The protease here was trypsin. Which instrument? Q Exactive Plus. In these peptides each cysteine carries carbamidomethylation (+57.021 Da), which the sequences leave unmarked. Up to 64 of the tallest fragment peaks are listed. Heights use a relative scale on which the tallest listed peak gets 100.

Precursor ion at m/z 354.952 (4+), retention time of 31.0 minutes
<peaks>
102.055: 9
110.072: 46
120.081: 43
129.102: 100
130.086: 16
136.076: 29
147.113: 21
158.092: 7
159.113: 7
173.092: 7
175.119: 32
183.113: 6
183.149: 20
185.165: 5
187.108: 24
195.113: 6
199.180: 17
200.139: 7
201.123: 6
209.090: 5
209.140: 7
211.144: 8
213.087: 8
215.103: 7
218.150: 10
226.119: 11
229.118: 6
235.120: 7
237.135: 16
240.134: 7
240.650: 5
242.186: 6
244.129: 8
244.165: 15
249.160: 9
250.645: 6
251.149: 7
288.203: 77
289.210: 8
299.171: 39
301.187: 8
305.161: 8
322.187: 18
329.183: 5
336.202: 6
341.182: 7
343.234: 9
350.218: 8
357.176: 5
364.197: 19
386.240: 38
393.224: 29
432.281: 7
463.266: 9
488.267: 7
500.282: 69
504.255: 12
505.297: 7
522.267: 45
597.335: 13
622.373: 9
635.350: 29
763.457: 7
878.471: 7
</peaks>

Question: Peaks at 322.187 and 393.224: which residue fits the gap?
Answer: The gap is 71.037, which matches alanine (A), residue mass 71.037.

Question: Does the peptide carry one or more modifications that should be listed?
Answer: No modification to report.

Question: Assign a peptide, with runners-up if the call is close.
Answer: LKAEPDKIEAFR
Certainty: secure

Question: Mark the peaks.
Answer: 175.119 [y1 +R], 322.187 [y2 +F], 393.224 [y3 +A], 522.267 [y4 +E], 635.350 [y5 +I], 878.471 [y7 +DK], 488.267 [y8(2+) +P], 242.186 [b2 +LK], 158.092 [y1-17], 305.161 [y2-17], 504.255 [y4-18], 329.183 [internal KAE], 341.182 [internal PDK], 102.055 [E immonium], 120.081 [F immonium]

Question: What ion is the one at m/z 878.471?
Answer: m/z 878.471, ion y7, the last 7 residues (DKIEAFR), charge 1+.

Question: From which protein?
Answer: Phosphoglycerate kinase (JEQ12_010433, A0A835ZQ49), residues 457 to 468 (not unique: other genes encoding it, 1).

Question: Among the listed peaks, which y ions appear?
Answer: y1, y2, y3, y4, y5, y7 and y8.